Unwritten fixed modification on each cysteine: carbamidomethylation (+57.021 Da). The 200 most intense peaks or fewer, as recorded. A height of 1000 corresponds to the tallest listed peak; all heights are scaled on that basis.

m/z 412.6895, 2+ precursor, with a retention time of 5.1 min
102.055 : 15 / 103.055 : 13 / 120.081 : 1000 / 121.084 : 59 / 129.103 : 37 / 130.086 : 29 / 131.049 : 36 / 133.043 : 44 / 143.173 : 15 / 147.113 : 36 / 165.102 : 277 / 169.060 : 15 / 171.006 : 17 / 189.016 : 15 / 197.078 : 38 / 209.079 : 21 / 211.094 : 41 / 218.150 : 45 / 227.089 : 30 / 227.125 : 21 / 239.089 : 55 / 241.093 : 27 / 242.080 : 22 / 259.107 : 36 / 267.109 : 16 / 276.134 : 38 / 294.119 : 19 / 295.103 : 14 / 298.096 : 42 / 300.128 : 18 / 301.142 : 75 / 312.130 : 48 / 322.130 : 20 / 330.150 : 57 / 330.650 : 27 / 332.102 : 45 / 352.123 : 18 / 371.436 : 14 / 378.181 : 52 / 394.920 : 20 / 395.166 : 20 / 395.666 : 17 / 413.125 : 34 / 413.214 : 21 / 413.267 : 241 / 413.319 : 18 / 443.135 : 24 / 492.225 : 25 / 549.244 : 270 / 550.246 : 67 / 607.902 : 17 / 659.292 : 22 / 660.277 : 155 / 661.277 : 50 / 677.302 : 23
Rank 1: FQGNCAK
Confidence: 99%
Mods: only the fixed ones
Chemical formula: C34H53N11O11S
Precursor error: -0.3 ppm
Share of listed intensity explained: 58%
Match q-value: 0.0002
From protein: Fibrinogen gamma chain (fgg, A0A1S3RF10)
Protein positions: 341-347
Protein's organism: Salmo salar
Neutral mass: 823.364 Da
Residues the ladder does not order: none
Peak labels: 147.113 -> y1, 218.150 -> y2, 378.181 -> y3, 492.225 -> y4, 549.244 -> y5, 677.302 -> y6, 276.134 -> b2, 129.103 -> y1-H2O, 130.086 -> y1-NH3, 660.277 -> y6-NH3, 259.107 -> b2-NH3, 300.128 -> int QGN, 332.102 -> int GNC, 120.081 -> Imm-F, 133.043 -> Imm-C(cam), 121.084 -> Imm-F isotope, 550.246 -> y5 isotope, 661.277 -> y6-NH3 isotope

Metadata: Organism of origin: Salmo salar. Sample details: material: blood serum. Proteolytic enzyme: trypsin. Fragmentation: HCD; instrument: Q Exactive.